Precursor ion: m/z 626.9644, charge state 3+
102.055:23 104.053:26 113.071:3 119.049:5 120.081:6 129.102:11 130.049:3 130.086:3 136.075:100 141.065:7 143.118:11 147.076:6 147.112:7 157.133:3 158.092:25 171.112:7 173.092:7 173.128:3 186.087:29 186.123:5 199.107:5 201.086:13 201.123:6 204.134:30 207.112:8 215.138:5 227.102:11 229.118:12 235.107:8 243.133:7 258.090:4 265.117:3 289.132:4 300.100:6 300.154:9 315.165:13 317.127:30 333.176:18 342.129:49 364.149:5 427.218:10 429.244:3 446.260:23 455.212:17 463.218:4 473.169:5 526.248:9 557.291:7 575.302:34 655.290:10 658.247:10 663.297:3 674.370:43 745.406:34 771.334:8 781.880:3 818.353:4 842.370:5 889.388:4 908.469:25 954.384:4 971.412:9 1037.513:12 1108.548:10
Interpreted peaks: imm(Y) (136.075), int(PED) (342.129), y6 (674.370), y7 (745.406), y5 (575.302), y2 (204.134), b3 (317.127), b2 (186.087), imm(M) (104.053), a2 (158.092), y8 (908.469), y4 (446.260), imm(E) (102.055), y3 (333.176), int(PEDI) (455.212), y3-H2O (315.165), int(AE) (201.086), y9 (1037.513), int(DI) (229.118), y1-H2O (129.102), int(PE) (227.102), int(AV-CO) (143.118), b6 (658.247), y10 (1108.548), int(PEDIAE) (655.290), int(DIA) (300.154), b9 (971.412), int(PEDIA) (526.248), int(YA-CO) (207.112), int(YA) (235.107), b7 (771.334), y1 (147.112), int(AE-CO) (173.092), int(AV) (171.112), y5-H2O (557.291), int(EI) (243.133), b3-NH3 (300.100), int(DI-CO) (201.123), int(PE-CO) (199.107), int(MPED) (473.169), b8 (842.370), int(AEY) (364.149), y2-H2O (186.123), int(EI-CO) (215.138), b9-NH3 (954.384), int(EYAV) (463.218), a3 (289.132), y1-NH3 (130.086), y14^2 (781.880)
Best candidate: NAMPEDIAEYAVEIEGK, 0.99
Molecular formula: C81H127N19O30S
Calculated monoisotopic mass: 1877.8717 Da
Mass error: -0.2 ppm
Organism: Homo sapiens
Neutral mass: 1877.871 Da

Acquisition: The sample was sourced from Homo sapiens. Sample conditions: method: strong cation exchange fractionation; extract: strong cation exchange peptide fraction; fraction: SCX fraction 3. Proteins were cut into peptides with trypsin. The fragmentation method was HCD.